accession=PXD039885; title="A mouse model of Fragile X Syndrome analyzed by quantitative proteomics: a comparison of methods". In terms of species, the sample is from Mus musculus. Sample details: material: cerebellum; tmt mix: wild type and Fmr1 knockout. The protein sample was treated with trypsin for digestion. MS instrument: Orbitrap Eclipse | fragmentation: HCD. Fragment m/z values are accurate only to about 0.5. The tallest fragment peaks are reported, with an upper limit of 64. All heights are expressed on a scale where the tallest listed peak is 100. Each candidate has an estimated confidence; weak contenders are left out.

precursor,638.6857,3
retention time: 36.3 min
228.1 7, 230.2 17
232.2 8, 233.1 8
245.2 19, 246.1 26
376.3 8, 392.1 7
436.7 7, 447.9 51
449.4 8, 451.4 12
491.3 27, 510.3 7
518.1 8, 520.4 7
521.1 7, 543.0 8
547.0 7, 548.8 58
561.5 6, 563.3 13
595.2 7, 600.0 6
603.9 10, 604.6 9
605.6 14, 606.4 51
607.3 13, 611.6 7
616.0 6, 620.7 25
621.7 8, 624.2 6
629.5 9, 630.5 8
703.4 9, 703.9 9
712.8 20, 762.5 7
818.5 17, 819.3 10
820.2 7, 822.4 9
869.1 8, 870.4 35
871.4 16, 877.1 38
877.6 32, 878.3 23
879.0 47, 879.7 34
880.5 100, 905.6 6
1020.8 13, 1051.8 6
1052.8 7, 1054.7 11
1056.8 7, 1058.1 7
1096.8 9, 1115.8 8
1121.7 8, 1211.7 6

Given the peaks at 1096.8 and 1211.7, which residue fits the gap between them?
Here the gap is 114.9, a match for aspartate (D) with its residue mass of 115.0.

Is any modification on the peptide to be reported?
Yes, the peptide bears a TMTpro tag on the N-terminus and a TMTpro tag on K10.

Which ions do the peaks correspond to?
| m/z | ion |
|---|---|
| 447.9 | y_5++ |
| 1096.8 | y_7 +SD |
| 548.8 | y_7++ |
| 1211.7 | y_8 +D |
| 606.4 | y_8++ |
| 712.8 | y_10++ +IV |
| 376.3 | b_1 +(tmtpro)-A |
| 491.3 | b_2 +D |
| 703.4 | b_4 +IV |
| 818.5 | b_5 +D |
| 905.6 | b_6 +S |
| 1121.7 | b_8 +DT |
| 561.5 | b_8++ |
| 870.4 | b_11++ +AK(tmtpro)D |

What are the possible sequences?
(tmtpro)-ADIVDSDTAK(tmtpro)DR (prob. 99%)